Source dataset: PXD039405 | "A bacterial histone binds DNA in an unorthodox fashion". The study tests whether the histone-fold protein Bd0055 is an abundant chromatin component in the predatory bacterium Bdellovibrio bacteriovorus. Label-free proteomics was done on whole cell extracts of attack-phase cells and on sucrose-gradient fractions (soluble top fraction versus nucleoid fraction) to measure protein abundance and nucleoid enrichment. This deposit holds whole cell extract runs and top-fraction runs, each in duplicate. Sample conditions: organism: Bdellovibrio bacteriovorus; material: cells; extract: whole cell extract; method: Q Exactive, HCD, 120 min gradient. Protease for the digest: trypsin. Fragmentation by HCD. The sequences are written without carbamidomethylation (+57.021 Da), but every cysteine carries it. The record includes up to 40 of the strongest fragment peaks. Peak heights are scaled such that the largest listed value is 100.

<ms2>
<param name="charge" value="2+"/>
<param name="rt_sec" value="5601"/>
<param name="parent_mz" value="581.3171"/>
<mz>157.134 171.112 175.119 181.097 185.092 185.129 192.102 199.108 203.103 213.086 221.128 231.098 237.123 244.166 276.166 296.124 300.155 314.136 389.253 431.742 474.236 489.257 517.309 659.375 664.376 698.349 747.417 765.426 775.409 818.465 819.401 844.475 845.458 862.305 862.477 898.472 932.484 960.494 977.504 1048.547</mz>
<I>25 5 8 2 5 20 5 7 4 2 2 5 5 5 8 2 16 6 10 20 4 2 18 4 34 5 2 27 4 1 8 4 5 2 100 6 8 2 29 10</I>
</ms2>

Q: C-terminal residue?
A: Arginine, written R.

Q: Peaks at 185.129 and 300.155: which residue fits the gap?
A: Peak-to-peak difference 115.026; matches aspartate (D), residue mass 115.027.

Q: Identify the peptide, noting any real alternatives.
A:
  LADPTFQLTR (99%)

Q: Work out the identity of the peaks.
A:
m/z 157.134: a2+
m/z 171.112: int PT-CO
m/z 175.119: y1+
m/z 181.097: int PT-H2O
m/z 185.092: int DP-CO
m/z 185.129: b2+
m/z 199.108: int PT
m/z 213.086: int DP
m/z 276.166: y2+
m/z 296.124: int DPT-H2O
m/z 300.155: b3+
m/z 314.136: int DPT
m/z 389.253: y3+
m/z 431.742: y7++
m/z 474.236: int PTFQ
m/z 489.257: y8++
m/z 517.309: y4+
m/z 664.376: y5+
m/z 747.417: y6-H2O+
m/z 765.426: y6+
m/z 844.475: y7-H2O+
m/z 845.458: y7-NH3+
m/z 862.477: y7+
m/z 977.504: y8+
m/z 1048.547: y9+

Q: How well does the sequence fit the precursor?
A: Calculated m/z: 581.3168; error: +0.6 ppm.

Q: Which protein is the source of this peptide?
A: Alkyl hydroperoxide reductase C (B9G79_06685, A0A1Z3N751, Bdellovibrio bacteriovorus), residues 98 to 107; it is shared, with other genes numbering 1.

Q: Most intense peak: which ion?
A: The ion y7+ gives the peak at m/z 862.477; it corresponds to the last 7 residues (PTFQLTR), charge 1+.

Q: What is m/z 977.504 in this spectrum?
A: m/z 977.504 is assigned as y8+, that is, the last 8 residues (DPTFQLTR), charge 1+.